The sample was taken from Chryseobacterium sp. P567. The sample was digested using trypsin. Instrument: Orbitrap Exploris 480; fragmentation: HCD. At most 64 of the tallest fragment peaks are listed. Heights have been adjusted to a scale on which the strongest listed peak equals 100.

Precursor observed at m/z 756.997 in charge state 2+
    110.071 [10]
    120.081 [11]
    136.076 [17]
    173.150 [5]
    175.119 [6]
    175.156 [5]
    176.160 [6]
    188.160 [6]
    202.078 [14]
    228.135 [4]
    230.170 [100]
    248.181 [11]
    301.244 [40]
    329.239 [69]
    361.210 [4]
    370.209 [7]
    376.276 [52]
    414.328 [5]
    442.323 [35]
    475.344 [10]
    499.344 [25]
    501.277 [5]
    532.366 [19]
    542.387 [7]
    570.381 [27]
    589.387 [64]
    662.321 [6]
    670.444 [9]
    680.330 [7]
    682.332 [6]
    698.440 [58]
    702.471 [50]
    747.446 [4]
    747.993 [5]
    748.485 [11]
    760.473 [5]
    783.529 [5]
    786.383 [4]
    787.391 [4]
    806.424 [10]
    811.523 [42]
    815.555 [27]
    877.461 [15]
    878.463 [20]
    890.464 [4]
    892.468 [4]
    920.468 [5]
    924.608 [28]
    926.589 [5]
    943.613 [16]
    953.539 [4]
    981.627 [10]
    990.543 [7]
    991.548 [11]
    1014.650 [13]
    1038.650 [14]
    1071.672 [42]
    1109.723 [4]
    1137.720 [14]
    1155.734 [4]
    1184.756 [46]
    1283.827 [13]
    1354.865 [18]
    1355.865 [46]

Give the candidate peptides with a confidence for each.
* [+229.1629]-VLGAQILGGVK[+229.1629] (0.99)

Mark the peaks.
y(1) at 376.276, y(2) at 475.344, y(3) at 532.366, y(4) at 589.387, y(5) at 702.471, y(6) at 815.555, y(7) at 943.613, y(8) at 1014.650, y(9) at 1071.672, y(10) at 1184.756, b(1) at 329.239, b(2) at 442.323, b(3) at 499.344, b(4) at 570.381, b(5) at 698.440, b(6) at 811.523, b(7) at 924.608, b(8) at 981.627, b(9) at 1038.650, b(10) at 1137.720, y(7)-NH3 at 926.589, a(1) at 301.244, a(2) at 414.328, a(4) at 542.387, a(5) at 670.444, a(6) at 783.529, a(10) at 1109.723, precursor-H2O++ at 747.993, precursor-NH3++ at 748.485, LGG internal at 228.135, LGAQ internal at 370.209, whole tag at 230.170